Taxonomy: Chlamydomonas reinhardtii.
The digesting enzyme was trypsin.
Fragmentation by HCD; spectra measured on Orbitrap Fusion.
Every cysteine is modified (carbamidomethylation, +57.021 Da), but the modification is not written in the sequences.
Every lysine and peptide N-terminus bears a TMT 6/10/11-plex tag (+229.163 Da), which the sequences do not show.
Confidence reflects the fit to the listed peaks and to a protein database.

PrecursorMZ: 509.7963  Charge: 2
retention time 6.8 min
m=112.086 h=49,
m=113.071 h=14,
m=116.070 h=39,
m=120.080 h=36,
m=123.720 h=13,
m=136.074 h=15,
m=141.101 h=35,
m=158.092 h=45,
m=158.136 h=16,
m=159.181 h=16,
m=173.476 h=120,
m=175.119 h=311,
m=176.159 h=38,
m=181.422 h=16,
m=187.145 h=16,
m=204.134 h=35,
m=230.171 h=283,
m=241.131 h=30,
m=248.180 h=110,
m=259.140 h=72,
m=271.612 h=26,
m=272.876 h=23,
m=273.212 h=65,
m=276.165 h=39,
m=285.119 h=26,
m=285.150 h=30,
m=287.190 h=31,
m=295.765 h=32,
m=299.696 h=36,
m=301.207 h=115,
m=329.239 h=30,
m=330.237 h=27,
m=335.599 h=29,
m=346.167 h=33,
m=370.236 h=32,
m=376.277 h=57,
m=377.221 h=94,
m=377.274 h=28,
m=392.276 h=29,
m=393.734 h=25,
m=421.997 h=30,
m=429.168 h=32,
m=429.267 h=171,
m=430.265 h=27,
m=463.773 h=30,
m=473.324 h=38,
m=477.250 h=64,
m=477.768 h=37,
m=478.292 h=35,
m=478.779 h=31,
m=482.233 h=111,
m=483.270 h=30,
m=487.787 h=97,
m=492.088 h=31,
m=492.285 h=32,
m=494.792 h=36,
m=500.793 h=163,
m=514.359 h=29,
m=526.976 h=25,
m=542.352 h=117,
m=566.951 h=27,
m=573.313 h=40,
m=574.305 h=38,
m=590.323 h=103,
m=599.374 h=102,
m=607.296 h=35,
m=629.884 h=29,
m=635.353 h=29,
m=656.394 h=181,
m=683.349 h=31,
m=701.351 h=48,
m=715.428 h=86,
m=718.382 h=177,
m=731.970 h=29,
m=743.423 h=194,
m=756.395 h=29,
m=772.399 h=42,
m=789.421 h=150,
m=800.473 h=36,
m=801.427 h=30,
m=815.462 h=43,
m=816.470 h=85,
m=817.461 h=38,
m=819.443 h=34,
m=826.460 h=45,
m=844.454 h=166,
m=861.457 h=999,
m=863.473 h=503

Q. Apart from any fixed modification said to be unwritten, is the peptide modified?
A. No.

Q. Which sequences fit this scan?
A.
  AQLGGSTR [high, 99%]

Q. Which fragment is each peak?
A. 175.119: y1+, 276.165: y2+, 477.250: y5+, 590.323: y6+, 718.382: y7+, 301.207: b1+, 429.267: b2+, 542.352: b3+, 599.374: b4+, 656.394: b5+, 743.423: b6+, 158.092: y1-NH3+, 259.140: y2-NH3+, 346.167: y3-NH3+, 701.351: y7-NH3+, 826.460: b7-H2O+, 273.212: a1+, 514.359: a3+, 715.428: a6+, 500.793: parent-H2O++, 112.086: imm. R-NH3, 230.171: tag ion

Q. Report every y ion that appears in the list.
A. y1, y2, y5, y6 and y7.

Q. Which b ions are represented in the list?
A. b1, b2, b3, b4, b5 and b6.

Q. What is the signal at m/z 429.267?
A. m/z 429.267, ion b2+, the first 2 residues (AQ), charge 1+.

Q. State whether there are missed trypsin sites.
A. None were missed.